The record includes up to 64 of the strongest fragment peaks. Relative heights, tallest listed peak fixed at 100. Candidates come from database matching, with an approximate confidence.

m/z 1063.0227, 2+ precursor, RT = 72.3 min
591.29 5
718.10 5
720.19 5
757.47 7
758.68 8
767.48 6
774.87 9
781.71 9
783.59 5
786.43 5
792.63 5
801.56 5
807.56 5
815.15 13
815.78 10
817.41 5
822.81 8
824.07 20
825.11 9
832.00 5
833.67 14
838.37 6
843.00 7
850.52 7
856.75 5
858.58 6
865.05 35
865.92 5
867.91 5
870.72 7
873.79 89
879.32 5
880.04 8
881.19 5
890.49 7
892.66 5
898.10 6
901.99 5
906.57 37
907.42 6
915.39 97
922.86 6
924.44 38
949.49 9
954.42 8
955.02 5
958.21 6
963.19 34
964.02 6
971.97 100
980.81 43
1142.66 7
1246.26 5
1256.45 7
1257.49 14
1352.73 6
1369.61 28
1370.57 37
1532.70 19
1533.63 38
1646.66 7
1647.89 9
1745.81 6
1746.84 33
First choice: ALYAWNNGHQTLYNVTLF, probability 98%
Precursor mass error: -5.7 ppm
Cleavages seen: 9 of 17
Neutral mass: 2124.031 Da
Residues the ladder does not order: A1-N7, H9-T11
Matched peaks: [(873.79, "b15 2+"), (980.81, "b17 2+"), (924.44, "b16 2+"), (1369.61, "b12"), (824.07, "b14 2+"), (1532.70, "b13"), (833.67, "b7"), (815.15, "b7-H2O or b14-H2O 2+"), (890.49, "b8"), (1256.45, "b11"), (1646.66, "b14"), (1745.81, "b15"), (1352.73, "b12-NH3")]

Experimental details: Species listed for the study: Mus musculus and Rattus norvegicus. Sample conditions: method: Orbitrap Elite, nanoLC-MS/MS, CID top-10, positive; genotype: wild type; treatment: affinity purification with anti-His-tag antibody. The proteins were cleaved with trypsin. Peptides were fragmented with CID. Fragment masses are of low resolution, good to about 0.5 m/z.